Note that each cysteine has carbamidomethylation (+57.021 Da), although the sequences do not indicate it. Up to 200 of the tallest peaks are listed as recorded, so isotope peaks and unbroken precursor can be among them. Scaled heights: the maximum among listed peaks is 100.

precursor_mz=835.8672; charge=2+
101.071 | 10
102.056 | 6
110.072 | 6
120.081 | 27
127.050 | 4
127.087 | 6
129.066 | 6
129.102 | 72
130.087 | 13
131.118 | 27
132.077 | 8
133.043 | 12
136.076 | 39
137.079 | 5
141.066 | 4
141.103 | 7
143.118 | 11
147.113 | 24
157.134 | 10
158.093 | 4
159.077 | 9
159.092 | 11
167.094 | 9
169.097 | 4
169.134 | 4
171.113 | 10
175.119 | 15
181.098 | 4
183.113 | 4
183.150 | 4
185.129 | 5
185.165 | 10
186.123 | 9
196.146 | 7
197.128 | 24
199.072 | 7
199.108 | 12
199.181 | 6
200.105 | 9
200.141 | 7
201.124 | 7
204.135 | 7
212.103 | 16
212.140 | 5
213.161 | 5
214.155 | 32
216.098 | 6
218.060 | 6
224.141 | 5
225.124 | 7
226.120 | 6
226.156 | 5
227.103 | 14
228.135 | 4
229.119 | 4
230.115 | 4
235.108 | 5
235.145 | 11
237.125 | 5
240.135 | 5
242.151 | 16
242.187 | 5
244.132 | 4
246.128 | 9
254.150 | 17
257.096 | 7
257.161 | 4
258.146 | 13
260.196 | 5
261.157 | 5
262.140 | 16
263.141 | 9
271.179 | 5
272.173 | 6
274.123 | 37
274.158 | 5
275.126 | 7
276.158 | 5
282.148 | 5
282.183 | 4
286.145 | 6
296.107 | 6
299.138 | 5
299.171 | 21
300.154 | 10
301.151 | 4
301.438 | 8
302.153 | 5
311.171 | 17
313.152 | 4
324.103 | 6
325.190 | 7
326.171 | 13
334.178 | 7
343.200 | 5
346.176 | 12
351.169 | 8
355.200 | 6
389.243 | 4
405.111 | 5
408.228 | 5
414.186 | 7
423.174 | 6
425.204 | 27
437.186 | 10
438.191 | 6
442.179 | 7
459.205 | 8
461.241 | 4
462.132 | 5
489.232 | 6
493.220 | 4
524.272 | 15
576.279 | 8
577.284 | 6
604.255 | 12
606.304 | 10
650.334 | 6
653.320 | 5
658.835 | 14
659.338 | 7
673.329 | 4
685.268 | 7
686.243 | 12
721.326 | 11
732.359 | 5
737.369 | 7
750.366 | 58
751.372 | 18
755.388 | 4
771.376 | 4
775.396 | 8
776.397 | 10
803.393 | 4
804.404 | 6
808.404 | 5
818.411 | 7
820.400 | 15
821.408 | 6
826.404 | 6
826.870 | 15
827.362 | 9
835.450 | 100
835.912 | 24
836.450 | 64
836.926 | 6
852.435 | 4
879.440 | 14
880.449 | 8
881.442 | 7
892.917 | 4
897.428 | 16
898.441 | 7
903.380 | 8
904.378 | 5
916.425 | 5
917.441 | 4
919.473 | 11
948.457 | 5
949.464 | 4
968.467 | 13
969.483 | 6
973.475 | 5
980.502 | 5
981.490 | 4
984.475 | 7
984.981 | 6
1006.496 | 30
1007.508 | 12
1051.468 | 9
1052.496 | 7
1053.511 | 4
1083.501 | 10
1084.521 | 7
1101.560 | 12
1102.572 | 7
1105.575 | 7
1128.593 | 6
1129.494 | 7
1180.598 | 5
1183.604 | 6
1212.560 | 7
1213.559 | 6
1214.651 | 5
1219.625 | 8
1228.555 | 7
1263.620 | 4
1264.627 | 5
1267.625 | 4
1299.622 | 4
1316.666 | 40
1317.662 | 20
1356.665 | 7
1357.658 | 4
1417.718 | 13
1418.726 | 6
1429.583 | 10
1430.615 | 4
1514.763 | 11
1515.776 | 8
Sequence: QLGCEDAFPEVYDK
How sure: 90%
PTMs: only the fixed ones
Molecular formula: C73H107N17O26S
Intensity explained: 31%
Bond coverage: 12 of 13
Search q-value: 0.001
Organism: Equus caballus
Stretches of unproven order: Q1-L2
Ion assignments: y1 = 147.11, y2 = 262.14, y3 = 425.20, y4 = 524.27, y5 = 653.32, y6 = 750.37, y7 = 897.43, y8 = 968.47, y9 = 1083.50, y10 = 1212.56, y12 = 1429.58, b2 = 242.15, b3 = 299.17, b4 = 459.21, y1-H2O = 129.10, y1-NH3 = 130.09, y2-H2O = 244.13, y6-H2O = 732.36, y7-H2O = 879.44, b2-H2O = 224.14, b2-NH3 = 225.12, b3-NH3 = 282.15, b4-NH3 = 442.18, b6-H2O = 685.27, b6-NH3 = 686.24, b8-H2O = 903.38, a1 = 101.07, a2 = 214.16, a3 = 271.18, precursor-H2O++ = 826.87, int(PEV) = 326.17, int(GCED) = 462.13, int(PEVY) = 489.23, immonium E = 102.06, immonium F = 120.08, immonium C(cam) = 133.04, immonium Y = 136.08, immonium Y isotope = 137.08, y6 isotope = 751.37, y7-H2O isotope = 880.45, b8-H2O isotope = 904.38, y10 isotope = 1213.56

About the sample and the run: Derived from Equus caballus. Digestion of the proteins employed trypsin. Mass spectrometer Q Exactive HF, fragmentation HCD.